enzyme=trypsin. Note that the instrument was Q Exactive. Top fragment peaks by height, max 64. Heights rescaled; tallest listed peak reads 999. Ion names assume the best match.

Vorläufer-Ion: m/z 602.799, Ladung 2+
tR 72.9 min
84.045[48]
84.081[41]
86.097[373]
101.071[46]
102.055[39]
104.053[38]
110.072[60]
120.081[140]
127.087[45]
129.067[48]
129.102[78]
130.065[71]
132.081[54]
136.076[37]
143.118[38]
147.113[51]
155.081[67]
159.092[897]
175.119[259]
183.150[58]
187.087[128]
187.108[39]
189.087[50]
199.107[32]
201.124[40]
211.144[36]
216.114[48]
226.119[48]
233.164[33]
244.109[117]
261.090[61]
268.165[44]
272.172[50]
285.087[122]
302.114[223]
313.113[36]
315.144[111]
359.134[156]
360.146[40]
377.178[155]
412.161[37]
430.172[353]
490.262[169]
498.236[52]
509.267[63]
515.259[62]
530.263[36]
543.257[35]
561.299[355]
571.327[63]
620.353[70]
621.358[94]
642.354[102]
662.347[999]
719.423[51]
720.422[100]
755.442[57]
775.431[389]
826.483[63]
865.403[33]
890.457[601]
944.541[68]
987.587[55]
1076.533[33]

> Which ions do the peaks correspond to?
y1 +R at 175.119, y3 +SD at 377.178, y4 +L at 490.262, y5 +A at 561.299, y6 +T at 662.347, y7 +I at 775.431, y8 +D at 890.457, y9 +W at 1076.533, b2 +AG at 129.067, b3 +W at 315.144, b4 +D at 430.172, b5 +I at 543.257, y9-NH3++ at 530.263, b4-H2O at 412.161, a2 at 101.071, a5 at 515.259, internal LS at 201.124, internal GW-CO at 216.114, internal GW at 244.109, internal WD at 302.114, internal GWD at 359.134, imm(L/I) at 86.097, imm(W) at 159.092

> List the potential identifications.
AGWDITALSDR, 0.99